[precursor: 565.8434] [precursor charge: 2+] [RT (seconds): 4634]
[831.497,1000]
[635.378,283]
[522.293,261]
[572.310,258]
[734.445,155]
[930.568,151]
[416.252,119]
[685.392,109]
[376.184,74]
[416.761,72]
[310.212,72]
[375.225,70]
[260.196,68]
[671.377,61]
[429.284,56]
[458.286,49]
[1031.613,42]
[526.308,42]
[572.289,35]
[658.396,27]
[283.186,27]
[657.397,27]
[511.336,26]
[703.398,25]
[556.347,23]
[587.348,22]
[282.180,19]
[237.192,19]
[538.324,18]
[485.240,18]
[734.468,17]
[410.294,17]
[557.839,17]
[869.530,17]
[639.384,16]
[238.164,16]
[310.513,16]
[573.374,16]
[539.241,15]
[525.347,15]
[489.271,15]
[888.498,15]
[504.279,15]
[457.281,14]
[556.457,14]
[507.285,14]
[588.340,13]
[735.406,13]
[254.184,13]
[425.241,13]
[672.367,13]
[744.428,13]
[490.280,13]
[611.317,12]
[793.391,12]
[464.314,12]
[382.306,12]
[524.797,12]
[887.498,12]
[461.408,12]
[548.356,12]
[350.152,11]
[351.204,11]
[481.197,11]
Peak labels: 260.196 = y2, 282.180 = b3-18, 310.212 = int(PVL), 375.225 = y3, 376.184 = int(LFD), 416.252 = y7(2+), 457.281 = int(PVLF), 489.271 = int(LFDL), 504.279 = y4-18, 522.293 = y4, 572.310 = int(PVLFD), 635.378 = y5, 685.392 = int(PVLFDL), 734.445 = y6, 831.497 = y7, 930.568 = y8, 1031.613 = y9
Best match: VTVPVLFDLK
Confidence: 99%
Mods: none
Calculated monoisotopic mass: 1129.6747 Da
Precursor mass error: -2.2 ppm
Intensity explained: 74%
Backbone bonds with an ion: 8 of 9
Measured neutral mass: 1129.672 Da
Residues whose order the peaks leave open: L9-K10

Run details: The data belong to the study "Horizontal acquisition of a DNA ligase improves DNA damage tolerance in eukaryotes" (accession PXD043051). Biological source: Adineta vaga. Recorded for this sample: material: whole animal soluble protein extract. Peptides were generated by digestion with trypsin. Spectrometer: timsTOF Pro.